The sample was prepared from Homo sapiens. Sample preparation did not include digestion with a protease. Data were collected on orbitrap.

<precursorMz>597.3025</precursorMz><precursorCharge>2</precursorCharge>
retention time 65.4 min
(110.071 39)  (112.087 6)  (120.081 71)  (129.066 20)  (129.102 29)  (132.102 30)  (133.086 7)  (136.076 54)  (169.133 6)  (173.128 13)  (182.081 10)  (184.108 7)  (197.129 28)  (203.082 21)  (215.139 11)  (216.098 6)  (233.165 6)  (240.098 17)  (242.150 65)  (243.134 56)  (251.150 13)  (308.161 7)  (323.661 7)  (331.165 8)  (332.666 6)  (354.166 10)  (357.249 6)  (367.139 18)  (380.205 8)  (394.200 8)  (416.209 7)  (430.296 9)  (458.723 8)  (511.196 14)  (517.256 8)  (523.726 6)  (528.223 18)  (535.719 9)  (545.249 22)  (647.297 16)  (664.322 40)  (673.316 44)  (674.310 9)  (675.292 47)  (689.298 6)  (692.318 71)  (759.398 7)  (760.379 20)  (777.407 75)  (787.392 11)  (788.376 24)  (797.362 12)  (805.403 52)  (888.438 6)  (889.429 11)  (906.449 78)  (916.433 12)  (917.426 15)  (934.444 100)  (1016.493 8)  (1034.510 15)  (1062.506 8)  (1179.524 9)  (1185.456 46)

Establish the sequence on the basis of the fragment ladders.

From precursor m/z 597.3025 and charge 2+, the neutral mass comes to 1192.590 Da.

b series, N-terminal end first, starting from the mass of a proton (1.007):
b ion 416.209: +415.202 = residues not identified by this step
b ion 545.249: +129.040 = E
b ion 692.318: +147.069 = F
b ion 805.403: +113.085 = L/I
b ion 934.444: +129.041 = E
b ion 1062.506: +128.062 = Q
Whole peptide (MH+, less water) minus the last b ion: 113.08 = L/I

That gives <415.202>EFLEQL; these steps do not settle the rest. L = Leu or Ile.

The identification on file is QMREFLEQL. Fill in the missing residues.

415.202: QMR, 415.200 by calculation
Whole peptide: calculated 1192.591 Da, measured 1192.590.

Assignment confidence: confident
Matched peaks:
132.10 y1 +L
416.21 b3 +QMR
545.25 b4 +E
692.32 b5 +F
805.40 b6 +L
934.44 b7 +E
1062.51 b8 +Q
242.15 y2-H2O
243.13 y2-NH3
528.22 b4-NH3
674.31 b5-H2O
675.29 b5-NH3
787.39 b6-H2O
788.38 b6-NH3
394.20 b6-H2O++
916.43 b7-H2O
917.43 b7-NH3
458.72 b7-H2O++
517.26 a4
664.32 a5
777.41 a6
906.45 a7
1034.51 a8
112.09 imm. R-NH3
120.08 imm. F